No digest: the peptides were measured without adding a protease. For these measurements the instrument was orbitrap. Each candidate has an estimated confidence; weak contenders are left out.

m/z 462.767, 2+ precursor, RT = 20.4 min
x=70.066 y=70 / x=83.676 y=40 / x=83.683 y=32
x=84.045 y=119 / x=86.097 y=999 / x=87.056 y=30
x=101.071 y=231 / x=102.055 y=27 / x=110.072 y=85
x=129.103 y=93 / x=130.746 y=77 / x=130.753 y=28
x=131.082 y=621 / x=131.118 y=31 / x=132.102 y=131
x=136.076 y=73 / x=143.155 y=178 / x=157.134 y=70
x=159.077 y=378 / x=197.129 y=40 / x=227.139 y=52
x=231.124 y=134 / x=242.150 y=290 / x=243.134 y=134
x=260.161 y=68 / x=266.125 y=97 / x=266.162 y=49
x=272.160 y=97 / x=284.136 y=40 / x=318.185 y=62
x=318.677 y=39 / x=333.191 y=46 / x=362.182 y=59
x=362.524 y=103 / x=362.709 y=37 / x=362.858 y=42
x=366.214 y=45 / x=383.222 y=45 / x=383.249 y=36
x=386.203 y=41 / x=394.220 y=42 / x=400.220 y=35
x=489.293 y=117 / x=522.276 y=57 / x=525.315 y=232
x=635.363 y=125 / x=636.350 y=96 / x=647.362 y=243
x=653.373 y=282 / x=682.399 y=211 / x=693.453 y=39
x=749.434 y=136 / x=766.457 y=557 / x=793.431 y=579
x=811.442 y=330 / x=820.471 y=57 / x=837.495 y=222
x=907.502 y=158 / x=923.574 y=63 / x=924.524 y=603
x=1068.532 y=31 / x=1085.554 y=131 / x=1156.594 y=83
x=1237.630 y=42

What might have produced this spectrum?
1. SALQKHQL (prob. 0.99)

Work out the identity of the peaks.
| m/z | ion |
|---|---|
| 86.097 | L/I immonium |
| 131.082 | a2 |
| 924.524 | p |
| 793.431 | b7 |
| 766.457 | y6 |
| 159.077 | b2 |
| 242.150 | y2-H2O |
| 653.373 | y5 |
| 647.362 | b6-H2O |
| 525.315 | y4 |
| 101.071 | Q immonium |
| 837.495 | y7 |
| 749.434 | y6-NH3 |
| 243.134 | y2-NH3 |
| 132.102 | y1 |
| 84.045 | Q-NH3 immonium |
| 272.160 | b3 |
| 266.125 | HQ internal |
| 636.350 | y5-NH3 |
| 110.072 | H immonium |
| 260.161 | y2 |
| 522.276 | QKHQ internal |
| 820.471 | y7-NH3 |
| 266.162 | KH internal |
| 333.191 | b6²⁺ |
| 394.220 | QKH internal |
| 318.677 | y5-NH3²⁺ |
| 400.220 | b4 |

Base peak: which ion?
m/z 86.097 represents L/I immonium, namely the immonium ion of leucine or isoleucine.

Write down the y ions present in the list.
y1, y2, y4, y5, y6 and y7.

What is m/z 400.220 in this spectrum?
Assignment for m/z 400.220: b4, i.e. the first 4 residues (SALQ), charge 1+.

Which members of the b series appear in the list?
b2, b3, b4, b6 and b7.